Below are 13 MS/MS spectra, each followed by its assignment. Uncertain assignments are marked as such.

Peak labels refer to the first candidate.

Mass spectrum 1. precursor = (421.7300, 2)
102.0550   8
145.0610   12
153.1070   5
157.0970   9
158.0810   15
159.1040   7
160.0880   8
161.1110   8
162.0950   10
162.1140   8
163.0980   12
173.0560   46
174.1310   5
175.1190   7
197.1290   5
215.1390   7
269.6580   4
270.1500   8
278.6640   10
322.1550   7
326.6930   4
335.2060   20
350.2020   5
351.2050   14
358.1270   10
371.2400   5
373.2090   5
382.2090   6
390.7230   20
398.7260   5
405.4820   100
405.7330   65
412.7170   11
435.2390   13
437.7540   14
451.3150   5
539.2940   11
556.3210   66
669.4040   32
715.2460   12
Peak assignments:
175.1190,y_1
270.1500,y_5-NH3²⁺
278.6640,y_5²⁺
326.6930,y_6-NH3²⁺
335.2060,y_6²⁺
382.2090,int. QPVG
539.2940,y_5-NH3
556.3210,y_5
669.4040,y_6
Rank 1: [Acetyl]-MIQPVGR
Confidence: outside chance, 30%
Alternative assignments: something else, favoured, 70%

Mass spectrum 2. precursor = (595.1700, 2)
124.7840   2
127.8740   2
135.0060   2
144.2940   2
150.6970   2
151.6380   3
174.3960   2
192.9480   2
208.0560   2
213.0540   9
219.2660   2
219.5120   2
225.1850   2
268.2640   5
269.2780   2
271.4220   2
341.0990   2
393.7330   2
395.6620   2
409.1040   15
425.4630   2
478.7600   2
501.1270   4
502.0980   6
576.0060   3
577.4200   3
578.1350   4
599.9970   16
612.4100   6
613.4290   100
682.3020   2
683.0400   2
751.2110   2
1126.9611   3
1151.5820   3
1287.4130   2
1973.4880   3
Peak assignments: no assignments
Rank 1: unknown

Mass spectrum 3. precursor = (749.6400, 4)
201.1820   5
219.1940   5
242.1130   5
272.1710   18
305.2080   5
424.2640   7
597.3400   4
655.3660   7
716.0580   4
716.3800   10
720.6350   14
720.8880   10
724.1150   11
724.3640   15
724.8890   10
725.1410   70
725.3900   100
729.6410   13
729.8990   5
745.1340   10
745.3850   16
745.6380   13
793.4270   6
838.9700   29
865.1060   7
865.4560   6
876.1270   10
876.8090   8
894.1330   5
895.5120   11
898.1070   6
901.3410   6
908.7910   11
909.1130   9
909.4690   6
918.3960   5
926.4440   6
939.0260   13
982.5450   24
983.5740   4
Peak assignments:
272.1710,y_2
424.2640,y_8³⁺
597.3400,y_13³⁺
655.3660,y_15³⁺
725.1410,parent-H3PO4⁴⁺
725.3900,parent-H3PO4⁴⁺+i
745.1340,parent-H2O⁴⁺
745.3850,parent-NH3⁴⁺
745.6380,parent-NH3⁴⁺+i
838.9700,y_12²⁺
895.5120,y_13²⁺
908.7910,b_20³⁺
939.0260,y_14²⁺
982.5450,y_15²⁺
Rank 1: [iTRAQ8plex]-T[Phospho]DSSGSLSSLGSFDRPAK[iTRAQ8plex]IEPR
Confidence: outside chance, 25%
Alternative assignments: [iTRAQ8plex]-TDS[Phospho]SGSLSSLGSFDRPAK[iTRAQ8plex]IEPR, outside chance, 10%; [iTRAQ8plex]-TDSS[Phospho]GSLSSLGSFDRPAK[iTRAQ8plex]IEPR, outside chance, 10%; [iTRAQ8plex]-TDSSGS[Phospho]LSSLGSFDRPAK[iTRAQ8plex]IEPR, outside chance, 10%; something else, uncertain, 45%

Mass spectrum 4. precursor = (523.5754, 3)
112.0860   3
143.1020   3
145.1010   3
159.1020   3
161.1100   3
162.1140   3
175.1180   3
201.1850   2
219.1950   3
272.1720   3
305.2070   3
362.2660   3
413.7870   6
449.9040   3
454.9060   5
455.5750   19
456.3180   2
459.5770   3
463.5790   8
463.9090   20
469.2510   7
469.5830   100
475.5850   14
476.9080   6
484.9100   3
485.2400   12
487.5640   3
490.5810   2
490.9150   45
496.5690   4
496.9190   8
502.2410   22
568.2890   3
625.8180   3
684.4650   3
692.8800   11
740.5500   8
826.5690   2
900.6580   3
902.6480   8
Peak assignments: no assignments
Rank 1: no confident match

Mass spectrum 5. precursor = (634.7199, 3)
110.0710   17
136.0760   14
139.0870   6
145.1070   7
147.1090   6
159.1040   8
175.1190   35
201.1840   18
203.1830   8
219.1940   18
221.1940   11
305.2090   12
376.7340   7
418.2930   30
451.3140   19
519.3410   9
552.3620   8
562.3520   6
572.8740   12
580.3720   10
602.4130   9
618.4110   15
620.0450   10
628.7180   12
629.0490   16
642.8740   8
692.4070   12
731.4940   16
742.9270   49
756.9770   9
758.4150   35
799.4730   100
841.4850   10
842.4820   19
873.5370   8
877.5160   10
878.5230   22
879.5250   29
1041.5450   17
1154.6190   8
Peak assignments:
175.1190,y_1
418.2930,b_1
519.3410,b_2
572.8740,b_8²⁺
618.4110,b_3
628.7180,parent-H2O³⁺
629.0490,parent-NH3³⁺
642.8740,y_12²⁺
692.4070,y_13²⁺
731.4940,b_4
742.9270,y_14²⁺
756.9770,b_12²⁺
758.4150,y_7
1041.5450,y_10-NH3
1154.6190,y_11-NH3
Rank 1: [iTRAQ8plex]-LTVLLGSRPTGISQR
Confidence: secure, 98%
From protein: Uncharacterized protein (PTTT1_LOCUS22737, A0A8J9TLV0)
Taxon: Phaeodactylum tricornutum

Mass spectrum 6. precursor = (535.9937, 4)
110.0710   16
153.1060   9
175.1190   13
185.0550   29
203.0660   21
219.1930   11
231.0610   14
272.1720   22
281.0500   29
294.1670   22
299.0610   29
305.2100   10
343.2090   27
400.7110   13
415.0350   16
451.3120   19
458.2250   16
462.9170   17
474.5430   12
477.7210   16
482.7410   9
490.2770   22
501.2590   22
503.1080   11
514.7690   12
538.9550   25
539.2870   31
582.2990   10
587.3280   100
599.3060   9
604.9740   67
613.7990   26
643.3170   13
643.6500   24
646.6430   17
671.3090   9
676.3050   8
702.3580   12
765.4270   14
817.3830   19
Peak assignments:
175.1190,y_1
272.1720,y_2
305.2100,tag ion
343.2090,y_3
676.3050,b_2
Rank 1: [iTRAQ8plex]-Y[Phospho]QPQWAT[Phospho]LAQM[Oxidation]APR
Confidence: outside chance, 30%
Alternative assignments: something else, favoured, 70%

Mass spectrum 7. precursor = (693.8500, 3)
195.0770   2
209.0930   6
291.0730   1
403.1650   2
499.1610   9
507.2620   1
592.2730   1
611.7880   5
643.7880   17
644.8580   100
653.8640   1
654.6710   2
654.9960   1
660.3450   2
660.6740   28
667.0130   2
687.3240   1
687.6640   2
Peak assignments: no assignments
Rank 1: none found

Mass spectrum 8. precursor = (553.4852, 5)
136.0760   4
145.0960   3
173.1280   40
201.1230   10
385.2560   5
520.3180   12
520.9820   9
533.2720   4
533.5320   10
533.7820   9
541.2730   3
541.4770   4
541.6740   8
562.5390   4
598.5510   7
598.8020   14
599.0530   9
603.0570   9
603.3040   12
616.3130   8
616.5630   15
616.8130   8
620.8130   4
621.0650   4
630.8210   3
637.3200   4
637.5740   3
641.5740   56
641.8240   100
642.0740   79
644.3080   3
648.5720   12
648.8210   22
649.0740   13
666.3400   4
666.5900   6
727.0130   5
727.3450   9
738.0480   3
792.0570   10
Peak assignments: no assignments
Rank 1: no reliable match

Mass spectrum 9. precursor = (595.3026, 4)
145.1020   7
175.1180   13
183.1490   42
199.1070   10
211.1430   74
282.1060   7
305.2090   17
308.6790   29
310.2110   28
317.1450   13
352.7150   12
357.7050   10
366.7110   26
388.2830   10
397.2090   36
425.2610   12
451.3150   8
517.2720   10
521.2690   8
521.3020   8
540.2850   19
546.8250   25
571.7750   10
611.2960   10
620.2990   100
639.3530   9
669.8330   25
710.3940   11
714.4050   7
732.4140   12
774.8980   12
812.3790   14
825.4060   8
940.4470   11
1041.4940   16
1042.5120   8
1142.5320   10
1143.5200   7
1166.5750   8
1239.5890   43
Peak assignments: no assignments
Rank 1: no peptide assigned

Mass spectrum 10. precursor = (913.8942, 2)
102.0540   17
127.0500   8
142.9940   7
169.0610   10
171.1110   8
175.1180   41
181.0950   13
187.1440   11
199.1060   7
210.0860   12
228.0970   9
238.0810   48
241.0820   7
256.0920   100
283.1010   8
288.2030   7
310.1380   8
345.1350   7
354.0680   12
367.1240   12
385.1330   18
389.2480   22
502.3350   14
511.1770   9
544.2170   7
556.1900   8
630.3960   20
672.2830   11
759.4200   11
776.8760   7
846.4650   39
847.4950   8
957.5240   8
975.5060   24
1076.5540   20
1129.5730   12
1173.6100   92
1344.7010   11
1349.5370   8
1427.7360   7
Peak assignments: no assignments
Rank 1: none found

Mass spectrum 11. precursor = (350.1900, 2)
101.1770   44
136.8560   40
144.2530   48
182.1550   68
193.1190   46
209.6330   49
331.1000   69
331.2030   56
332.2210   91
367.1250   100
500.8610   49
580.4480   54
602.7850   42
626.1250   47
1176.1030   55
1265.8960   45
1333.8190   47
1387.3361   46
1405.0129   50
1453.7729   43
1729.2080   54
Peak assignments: no assignments
Rank 1: not identified

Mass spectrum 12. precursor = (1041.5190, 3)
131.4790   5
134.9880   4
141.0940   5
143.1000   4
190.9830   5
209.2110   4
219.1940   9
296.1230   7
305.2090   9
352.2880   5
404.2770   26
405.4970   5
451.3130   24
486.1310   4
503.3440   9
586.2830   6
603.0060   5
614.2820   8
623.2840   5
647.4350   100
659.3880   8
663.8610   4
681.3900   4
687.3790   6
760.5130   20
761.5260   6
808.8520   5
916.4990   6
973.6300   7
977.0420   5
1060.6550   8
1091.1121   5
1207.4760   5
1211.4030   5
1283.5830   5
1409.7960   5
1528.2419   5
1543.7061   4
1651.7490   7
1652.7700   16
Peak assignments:
305.2090,tag ion
404.2770,b_1
451.3130,y_1
503.3440,b_2
647.4350,y_3
760.5130,y_4
973.6300,y_7
1060.6550,y_8
1651.7490,b_13-H3PO4
Rank 1: [iTRAQ8plex]-VVSSGS[Phospho]LM[Oxidation]ETNDEPSESGGVIPVK[iTRAQ8plex]
Confidence: outside chance, 25%
Alternative assignments: [iTRAQ8plex]-VVSS[Phospho]GSLM[Oxidation]ETNDEPSESGGVIPVK[iTRAQ8plex], outside chance, 25%; [iTRAQ8plex]-VVS[Phospho]SGSLM[Oxidation]ETNDEPSESGGVIPVK[iTRAQ8plex], outside chance, 20%; [iTRAQ8plex]-VVSSGSLM[Oxidation]ET[Phospho]NDEPSESGGVIPVK[iTRAQ8plex], outside chance, 10%; something else, outside chance, 20%
From protein: Biotin carboxylase (ACC2, B7GEB5)
Taxon: Phaeodactylum tricornutum

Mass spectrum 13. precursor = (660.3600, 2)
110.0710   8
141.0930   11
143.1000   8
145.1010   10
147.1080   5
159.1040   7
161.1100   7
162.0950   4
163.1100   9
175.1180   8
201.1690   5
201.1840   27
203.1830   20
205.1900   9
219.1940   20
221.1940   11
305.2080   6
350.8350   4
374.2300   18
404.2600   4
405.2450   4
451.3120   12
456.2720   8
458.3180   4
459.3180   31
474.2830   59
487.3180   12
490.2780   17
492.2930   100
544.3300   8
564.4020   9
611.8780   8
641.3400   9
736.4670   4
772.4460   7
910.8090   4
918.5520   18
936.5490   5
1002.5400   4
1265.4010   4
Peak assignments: no assignments
Rank 1: no reliable match

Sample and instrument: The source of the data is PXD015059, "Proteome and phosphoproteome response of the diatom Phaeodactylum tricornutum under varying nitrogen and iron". Derived from Phaeodactylum tricornutum. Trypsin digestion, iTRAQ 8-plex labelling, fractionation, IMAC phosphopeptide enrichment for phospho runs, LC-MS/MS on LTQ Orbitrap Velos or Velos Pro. Protease used: trypsin. What were the spectra measured on? LTQ Orbitrap Velos.